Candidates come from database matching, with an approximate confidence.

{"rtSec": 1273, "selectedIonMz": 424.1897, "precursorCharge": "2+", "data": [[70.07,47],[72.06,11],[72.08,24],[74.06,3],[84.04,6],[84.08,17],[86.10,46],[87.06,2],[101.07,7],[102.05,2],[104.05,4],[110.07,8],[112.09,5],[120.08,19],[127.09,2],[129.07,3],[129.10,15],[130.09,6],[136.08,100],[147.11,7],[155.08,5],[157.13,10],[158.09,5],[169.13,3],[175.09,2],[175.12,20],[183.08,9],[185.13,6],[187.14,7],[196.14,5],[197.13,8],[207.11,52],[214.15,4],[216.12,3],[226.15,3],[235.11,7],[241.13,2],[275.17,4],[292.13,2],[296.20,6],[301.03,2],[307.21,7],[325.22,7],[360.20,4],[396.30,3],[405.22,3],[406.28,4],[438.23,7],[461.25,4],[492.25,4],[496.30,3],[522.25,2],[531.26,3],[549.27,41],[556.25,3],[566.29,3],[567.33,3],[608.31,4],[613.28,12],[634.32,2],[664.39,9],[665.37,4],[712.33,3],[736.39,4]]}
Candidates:
- AYGSFM(ox)R (85%)
- anything else (15%)
Modifications: oxidation on M6
Chemical formula: C37H54N10O11S
Calculated monoisotopic mass: 846.3694 Da
Explained intensity: 43%
Bond coverage: 3 of 6
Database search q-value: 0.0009
Species: Nitrospira moscoviensis
Neutral mass: 846.365 Da
Order not shown by the fragments: A1-Y2, S4-M6
Peak assignments: Y immonium 136.08; a2 207.11; y5-64 549.27; y1 175.12; F immonium 120.08; y5 613.28; b2 235.11; y1-17 158.09; R-17 immonium 112.09; y4-64 492.25; M immonium 104.05; y3-64 405.22; y4 556.25; b3 292.13

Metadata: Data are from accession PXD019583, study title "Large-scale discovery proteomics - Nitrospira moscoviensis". Species sampled: Nitrospira moscoviensis. The sample: run type: fraction series; strain: M-1; genome: NZ_CP011801.1; material: cells; medium: NOB mineral salts medium with nitrite; setting: membrane bioreactor, steady state; extract: soluble protein fraction, high pH reversed-phase fractionated; fraction: high pH fraction 3. Protease for the digest: trypsin. For these measurements the instrument was Q Exactive.